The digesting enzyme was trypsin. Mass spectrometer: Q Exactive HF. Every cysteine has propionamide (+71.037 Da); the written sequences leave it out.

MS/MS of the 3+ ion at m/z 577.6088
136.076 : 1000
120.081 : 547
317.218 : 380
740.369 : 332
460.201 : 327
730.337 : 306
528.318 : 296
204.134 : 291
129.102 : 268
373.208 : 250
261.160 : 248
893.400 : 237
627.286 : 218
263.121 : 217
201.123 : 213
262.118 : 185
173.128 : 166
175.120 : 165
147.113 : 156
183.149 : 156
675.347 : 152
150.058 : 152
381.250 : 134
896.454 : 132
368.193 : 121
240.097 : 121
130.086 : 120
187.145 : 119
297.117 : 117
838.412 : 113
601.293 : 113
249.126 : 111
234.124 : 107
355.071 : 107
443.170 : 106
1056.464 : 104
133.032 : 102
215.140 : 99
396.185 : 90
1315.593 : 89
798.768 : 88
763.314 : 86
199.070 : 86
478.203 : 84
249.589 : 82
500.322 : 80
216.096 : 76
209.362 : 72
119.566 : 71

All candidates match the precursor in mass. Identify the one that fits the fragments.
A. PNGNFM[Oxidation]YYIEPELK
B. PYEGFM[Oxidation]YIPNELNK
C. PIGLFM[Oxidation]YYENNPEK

Candidate C. b and y ions that find a matching peak: 2 for A, 2 for B and 10 for C.

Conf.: very strong, 99%
Peaks accounted for:
120.08,F immonium
129.10,y1-H2O
130.09,y1-NH3
136.08,Y immonium
147.11,y1
183.15,a2
261.16,int(LF)
373.21,y3
381.25,b4
500.32,a5
528.32,b5
601.29,y5
675.35,b6
730.34,y6
838.41,b7
893.40,y7
1056.46,y8